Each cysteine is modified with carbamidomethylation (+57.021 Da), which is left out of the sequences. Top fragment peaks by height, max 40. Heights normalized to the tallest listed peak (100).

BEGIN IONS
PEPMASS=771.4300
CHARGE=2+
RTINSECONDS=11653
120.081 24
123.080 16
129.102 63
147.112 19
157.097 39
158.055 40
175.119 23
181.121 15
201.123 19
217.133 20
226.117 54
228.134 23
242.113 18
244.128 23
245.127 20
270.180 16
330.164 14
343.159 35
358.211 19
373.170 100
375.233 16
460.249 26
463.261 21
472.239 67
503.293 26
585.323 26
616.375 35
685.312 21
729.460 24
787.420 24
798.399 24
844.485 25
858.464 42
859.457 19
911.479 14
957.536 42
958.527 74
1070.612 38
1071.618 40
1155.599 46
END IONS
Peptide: (carb)-SLEVLVADLVNAQK
Confidence: almost certain, 99%
PTMs: carbamylation on the N-terminus; Elemental formula: C67H116N18O23; Calculated monoisotopic mass: 1540.8461 Da; Precursor error: -0.4 ppm; Bonds covered: 7 of 13; Protein match: E3 ubiquitin-protein ligase XIAP (XIAP, P98170); Position in protein: 406-419
What each peak is: {"147.112": "y1", "460.249": "y4", "858.464": "y8", "957.536": "y9", "1070.612": "y10", "244.128": "b2", "373.170": "b3", "472.239": "b4", "585.323": "b5", "129.102": "y1-H2O", "226.117": "b2-H2O", "1071.618": "y10 isotope"}

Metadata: Biological source: Homo sapiens. Conditions of this sample: run type: fraction series; strain: HEK293; material: cells; dose: 1 mg peptide; fraction: 01. Peptides were produced with trypsin as the protease. The spectra were recorded with HCD fragmentation.